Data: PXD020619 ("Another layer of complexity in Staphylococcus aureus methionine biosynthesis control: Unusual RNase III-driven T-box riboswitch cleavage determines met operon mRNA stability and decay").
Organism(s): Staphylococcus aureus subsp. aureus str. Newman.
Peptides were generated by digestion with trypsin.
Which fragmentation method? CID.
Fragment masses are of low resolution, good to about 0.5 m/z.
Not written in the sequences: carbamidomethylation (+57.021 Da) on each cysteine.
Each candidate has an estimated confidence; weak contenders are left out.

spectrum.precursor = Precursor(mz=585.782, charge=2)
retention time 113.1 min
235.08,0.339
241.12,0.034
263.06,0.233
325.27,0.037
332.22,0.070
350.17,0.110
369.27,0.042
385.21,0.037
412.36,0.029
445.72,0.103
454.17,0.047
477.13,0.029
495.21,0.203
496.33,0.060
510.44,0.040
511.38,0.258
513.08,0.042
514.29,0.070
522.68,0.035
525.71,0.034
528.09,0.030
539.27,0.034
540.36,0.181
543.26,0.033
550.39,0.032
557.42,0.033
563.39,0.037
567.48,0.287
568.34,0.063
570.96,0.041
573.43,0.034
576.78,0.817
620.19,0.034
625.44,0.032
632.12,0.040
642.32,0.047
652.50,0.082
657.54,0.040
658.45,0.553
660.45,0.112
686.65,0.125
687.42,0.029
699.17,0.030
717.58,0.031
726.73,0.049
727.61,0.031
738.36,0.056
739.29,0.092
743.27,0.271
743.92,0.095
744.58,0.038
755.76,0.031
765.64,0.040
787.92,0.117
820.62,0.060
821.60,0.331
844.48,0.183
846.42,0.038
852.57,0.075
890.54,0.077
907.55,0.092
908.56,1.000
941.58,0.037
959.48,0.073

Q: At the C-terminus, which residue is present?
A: Lysine, K.

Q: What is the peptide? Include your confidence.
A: DFSYFGELGK(+8)
Confidence: 0.99

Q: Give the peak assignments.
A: 325.27 is y3+; 511.38 is y5+; 658.45 is y6+; 821.60 is y7+; 908.56 is y8+; 263.06 is b2+; 350.17 is b3+; 660.45 is b5+; 846.42 is b7+; 959.48 is b8+; 890.54 is y8-H2O+; 332.22 is b3-H2O+; 495.21 is b4-H2O+; 642.32 is b5-H2O+; 941.58 is b8-H2O+; 235.08 is a2+; 576.78 is p-H2O++; 496.33 is b4-H2O+ isotope

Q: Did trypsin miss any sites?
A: None present.